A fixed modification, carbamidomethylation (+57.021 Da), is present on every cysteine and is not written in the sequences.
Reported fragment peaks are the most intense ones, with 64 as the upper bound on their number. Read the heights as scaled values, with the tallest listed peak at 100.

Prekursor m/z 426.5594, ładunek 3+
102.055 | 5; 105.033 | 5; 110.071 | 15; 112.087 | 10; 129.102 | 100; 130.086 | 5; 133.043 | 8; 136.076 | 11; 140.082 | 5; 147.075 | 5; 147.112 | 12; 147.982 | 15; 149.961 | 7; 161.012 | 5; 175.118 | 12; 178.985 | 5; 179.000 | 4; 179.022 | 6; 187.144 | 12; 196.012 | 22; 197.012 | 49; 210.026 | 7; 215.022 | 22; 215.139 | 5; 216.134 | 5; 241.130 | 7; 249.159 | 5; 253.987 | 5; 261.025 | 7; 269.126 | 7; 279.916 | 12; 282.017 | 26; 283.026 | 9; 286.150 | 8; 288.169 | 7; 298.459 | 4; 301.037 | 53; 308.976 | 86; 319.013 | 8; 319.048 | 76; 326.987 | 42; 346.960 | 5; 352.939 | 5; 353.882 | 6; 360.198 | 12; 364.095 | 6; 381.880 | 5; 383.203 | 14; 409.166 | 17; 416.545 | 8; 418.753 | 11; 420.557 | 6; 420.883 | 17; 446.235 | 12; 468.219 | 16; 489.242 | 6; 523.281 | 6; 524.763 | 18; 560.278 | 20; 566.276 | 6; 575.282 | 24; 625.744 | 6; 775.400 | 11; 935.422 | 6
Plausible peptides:
#1 KTLCSKAENAR (prob. 0.99)
Modifications: only the fixed ones
Formula: C51H92N18O18S
Calculated mass: 1276.6558 Da
Precursor error: +0.5 ppm
Neutral mass: 1276.656 Da
Peak labels: immonium E = 102.055, immonium R-NH3 = 112.087, immonium C(cam) = 133.043, y1 = 175.118, y3 = 360.198, prec-H2O^3 = 420.557, prec-NH3^3 = 420.883, y8^2 = 468.219, y4 = 489.242, y9^2 = 524.763, y5 = 560.278, y10-H2O^2 = 566.276, y10^2 = 575.282, y7 = 775.400, y8 = 935.422

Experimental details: The study's record names Homo sapiens and Mus musculus. Peptides were produced with trypsin as the protease. Source instrument: Q Exactive.